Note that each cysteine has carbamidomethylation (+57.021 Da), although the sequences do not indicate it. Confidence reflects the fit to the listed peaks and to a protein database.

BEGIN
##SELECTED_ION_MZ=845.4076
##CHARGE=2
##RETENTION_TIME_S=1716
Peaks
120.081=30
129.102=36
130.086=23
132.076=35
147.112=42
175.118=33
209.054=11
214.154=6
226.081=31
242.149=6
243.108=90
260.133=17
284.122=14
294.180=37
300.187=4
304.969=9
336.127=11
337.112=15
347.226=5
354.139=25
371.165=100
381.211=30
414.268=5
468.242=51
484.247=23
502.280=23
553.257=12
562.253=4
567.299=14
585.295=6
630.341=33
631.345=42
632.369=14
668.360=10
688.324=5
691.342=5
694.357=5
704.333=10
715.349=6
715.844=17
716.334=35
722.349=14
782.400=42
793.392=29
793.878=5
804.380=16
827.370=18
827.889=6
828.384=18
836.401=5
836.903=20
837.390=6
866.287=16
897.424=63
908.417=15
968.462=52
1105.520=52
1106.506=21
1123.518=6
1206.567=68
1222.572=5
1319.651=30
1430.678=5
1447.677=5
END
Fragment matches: 147.112 y1+ +K, 294.180 y2+ +F, 381.211 y3+ +S, 468.242 y4+ +S, 668.360 y6+ +TV, 782.400 y7+ +N, 897.424 y8+ +N(+0.98), 968.462 y9+ +A, 1105.520 y10+ +H, 1206.567 y11+ +T, 1319.651 y12+ +I, 243.108 b2+ +NQ, 371.165 b3+ +Q, 484.247 b4+ +I, 585.295 b5+ +T, 722.349 b6+ +H, 793.392 b7+ +A, 908.417 b8+ +N(+0.98), 562.253 b10++ +NT, 1222.572 b11+ +V, 129.102 y1-H2O+, 130.086 y1-NH3+, 1430.678 y13-NH3+, 715.349 y13-H2O++, 715.844 y13-NH3++, 226.081 b2-NH3+, 354.139 b3-NH3+, 694.357 a6+, 836.401 prec-H2O++, 214.154 int(QI-CO), 242.149 int(QI), 120.081 F immonium
Candidate: NQQITHAN(+0.98)NTVSSFK - 0.99
Modifications: deamidation on N8
Calculated monoisotopic mass: 1688.8118 Da
Precursor error: -6.6 ppm
Cleavages seen: 13 of 14
Taxon: Mus musculus
Residues the ladder does not order: N1-Q2

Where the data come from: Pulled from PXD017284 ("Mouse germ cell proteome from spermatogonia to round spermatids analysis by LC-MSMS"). Sample organism: Mus musculus. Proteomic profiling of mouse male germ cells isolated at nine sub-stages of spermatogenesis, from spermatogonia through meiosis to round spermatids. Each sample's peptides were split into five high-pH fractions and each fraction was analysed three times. Experimental condition: material: male germ cells; fraction: fraction 1. The protease used was trypsin. Mass spectrometer: Q Exactive HF. Fragmentation method: HCD.